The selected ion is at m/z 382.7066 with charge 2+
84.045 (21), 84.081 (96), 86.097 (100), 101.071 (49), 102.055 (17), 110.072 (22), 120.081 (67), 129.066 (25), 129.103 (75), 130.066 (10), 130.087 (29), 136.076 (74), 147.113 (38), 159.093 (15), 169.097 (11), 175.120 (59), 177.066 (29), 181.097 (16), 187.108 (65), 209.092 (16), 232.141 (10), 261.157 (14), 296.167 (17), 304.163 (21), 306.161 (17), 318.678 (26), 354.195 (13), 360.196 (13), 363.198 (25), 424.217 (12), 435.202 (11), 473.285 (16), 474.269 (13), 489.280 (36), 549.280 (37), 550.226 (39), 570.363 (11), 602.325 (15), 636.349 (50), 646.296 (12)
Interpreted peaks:
175.120 → y1 +R
232.141 → y2 +G
489.280 → y5 +GSI
636.349 → y6 +F
318.678 → y6++
101.071 → a1
84.045 → Q-NH3 immonium
86.097 → L/I immonium
120.081 → F immonium
Sequences that fit:
#1 QFGSIGR, probability 95%
Mods: none; Theoretical neutral mass: 763.3977 Da; Error: +1.3 ppm; Explained intensity: 34%; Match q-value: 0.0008; Protein: ubiquitinyl hydrolase 1 (A0A8R2R183); Precursor neutral mass: 763.399 Da

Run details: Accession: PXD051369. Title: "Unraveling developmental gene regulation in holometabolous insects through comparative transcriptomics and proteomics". Species of origin: Bombyx mori. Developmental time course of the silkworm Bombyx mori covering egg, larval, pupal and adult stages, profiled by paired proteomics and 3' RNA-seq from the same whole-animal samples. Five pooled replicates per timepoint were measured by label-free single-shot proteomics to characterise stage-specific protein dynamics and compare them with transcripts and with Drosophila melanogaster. Sample conditions: material: whole animal; time: pupa, day 3 post-pupation; stage: pupa. Peptides were generated by digestion with trypsin. The mass spectrometer used was Orbitrap Exploris 480, with HCD as the fragmentation method.